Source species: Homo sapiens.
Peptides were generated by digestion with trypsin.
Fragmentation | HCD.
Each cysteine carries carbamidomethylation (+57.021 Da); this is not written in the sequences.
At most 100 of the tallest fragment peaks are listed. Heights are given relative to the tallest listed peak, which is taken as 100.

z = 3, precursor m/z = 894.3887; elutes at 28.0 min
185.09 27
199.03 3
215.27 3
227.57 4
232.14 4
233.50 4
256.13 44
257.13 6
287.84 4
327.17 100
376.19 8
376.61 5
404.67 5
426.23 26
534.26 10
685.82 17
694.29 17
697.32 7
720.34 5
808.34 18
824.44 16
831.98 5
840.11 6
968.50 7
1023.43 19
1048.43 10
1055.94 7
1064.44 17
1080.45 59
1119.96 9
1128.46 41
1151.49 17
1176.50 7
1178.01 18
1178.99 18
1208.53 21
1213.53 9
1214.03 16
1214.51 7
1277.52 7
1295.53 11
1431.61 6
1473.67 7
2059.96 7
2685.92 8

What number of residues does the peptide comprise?
Number of residues: 31.

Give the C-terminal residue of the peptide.
R, that is, arginine.

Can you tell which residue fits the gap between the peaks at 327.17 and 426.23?
Subtraction gives 99.06, which matches the residue mass of valine (V) (99.07).

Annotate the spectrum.
b2+ at 185.09; y2+ at 232.14; b3+ at 256.13; b4+ at 327.17; y4+ at 376.19; y8++ at 404.67; b5+ at 426.23; y6+ at 534.26; y7+ at 694.29; y8+ at 808.34; b9+ at 824.44; b11+ at 968.50; y11+ at 1023.43; y25-NH3++ at 1055.94; y25++ at 1064.44; y12+ at 1080.45; y26-NH3++ at 1119.96; y26++ at 1128.46; y13+ at 1151.49; y27++ at 1178.01; y14+ at 1208.53; y28++ at 1213.53; y28++ 13C at 1214.03; y15-H2O+ at 1277.52; y15+ at 1295.53; b17+ at 1473.67

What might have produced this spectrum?
[Acetyl]-AAAAVQGGRSGGSGGCSGAGGASNCGTGSGR
Match confidence: very strong